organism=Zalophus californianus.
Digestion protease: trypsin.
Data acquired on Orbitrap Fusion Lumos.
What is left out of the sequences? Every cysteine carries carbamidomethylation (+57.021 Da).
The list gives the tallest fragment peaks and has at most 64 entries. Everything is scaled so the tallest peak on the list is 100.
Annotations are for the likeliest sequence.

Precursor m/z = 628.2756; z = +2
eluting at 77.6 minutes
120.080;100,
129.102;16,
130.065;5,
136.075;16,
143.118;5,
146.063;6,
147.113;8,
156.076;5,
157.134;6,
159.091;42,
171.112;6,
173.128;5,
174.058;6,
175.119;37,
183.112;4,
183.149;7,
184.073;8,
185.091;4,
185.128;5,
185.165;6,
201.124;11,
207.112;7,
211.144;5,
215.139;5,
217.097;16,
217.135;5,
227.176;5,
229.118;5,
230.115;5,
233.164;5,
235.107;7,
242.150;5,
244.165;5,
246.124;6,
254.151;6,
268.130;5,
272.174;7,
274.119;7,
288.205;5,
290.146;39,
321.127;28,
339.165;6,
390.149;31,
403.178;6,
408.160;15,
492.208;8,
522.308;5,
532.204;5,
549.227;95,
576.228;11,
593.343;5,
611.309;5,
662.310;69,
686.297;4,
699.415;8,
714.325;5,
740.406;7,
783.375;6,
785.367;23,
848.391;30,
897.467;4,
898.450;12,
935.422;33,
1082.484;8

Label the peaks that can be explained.
- y1, 175.119
- y2, 290.146
- y4, 492.208
- y5, 549.227
- y6, 662.310
- y7, 848.391
- y8, 935.422
- y9, 1082.484
- b1, 174.058
- b2, 321.127
- b3, 408.160
- y5-NH3, 532.204
- b3-H2O, 390.149
- b4-H2O, 576.228
- a1, 146.063
- internal LG-CO, 143.118
- internal LG, 171.112
- internal FS-CO, 207.112
- internal FS-H2O, 217.097
- internal FS, 235.107
- internal SW-CO, 246.124
- internal SW, 274.119
- immonium F, 120.080
- immonium W, 159.091

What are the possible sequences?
{"[Acetyl]-MFSWLGSDDR": "99%"}

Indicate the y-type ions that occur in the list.
y1, y2, y4, y5, y6, y7, y8 and y9.